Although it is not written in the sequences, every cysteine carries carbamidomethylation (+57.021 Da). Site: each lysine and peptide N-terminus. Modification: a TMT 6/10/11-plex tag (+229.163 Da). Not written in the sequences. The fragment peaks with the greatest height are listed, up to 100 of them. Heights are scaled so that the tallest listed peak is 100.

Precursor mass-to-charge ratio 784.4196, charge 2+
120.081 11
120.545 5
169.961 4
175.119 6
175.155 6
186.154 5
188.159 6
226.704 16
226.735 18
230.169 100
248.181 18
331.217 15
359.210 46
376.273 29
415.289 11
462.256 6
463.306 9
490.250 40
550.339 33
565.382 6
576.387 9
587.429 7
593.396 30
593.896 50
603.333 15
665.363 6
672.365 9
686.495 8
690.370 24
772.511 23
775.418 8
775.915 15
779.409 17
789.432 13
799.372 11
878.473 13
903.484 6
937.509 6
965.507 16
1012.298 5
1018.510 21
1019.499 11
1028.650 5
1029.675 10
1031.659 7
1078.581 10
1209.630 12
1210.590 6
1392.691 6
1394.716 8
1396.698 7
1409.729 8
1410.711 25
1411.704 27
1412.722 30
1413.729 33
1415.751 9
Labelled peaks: y(1) +K (376.273), y(2) +S (463.306), y(3) +S (550.339), y(4) +D (665.363), y(5) +N (779.409), y(6) +V (878.473), y(7) +S (965.507), y(8) +L (1078.581), y(9) +M (1209.630), b(1) +E (359.210), b(2) +M (490.250), b(3) +L (603.333), b(4) +S (690.370), b(5) +V (789.432), b(6) +N (903.484), b(7) +D (1018.510), b(4)-18 (672.365), a(1) (331.217), a(2) (462.256), prec-18(2+) (775.418), prec-17(2+) (775.915), whole tag (230.169), b(7) 13C (1019.499)
Sequences that fit:
1. EMLSVNDSSK	confident
Modified residues: only the fixed ones; Chemical formula: C60[13C]8H116N14[15N]2O23S; Monoisotopic mass: 1566.8329 Da; Error: -5.3 ppm; Matched intensity: 52%; Precursor neutral mass: 1566.825 Da; Residues the ladder does not order: none

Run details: Source species: Arabidopsis thaliana. The sample: material: whole seedlings. Proteins were proteolysed with trypsin. The peptide ions were fragmented by HCD; the mass spectrometer was Q Exactive.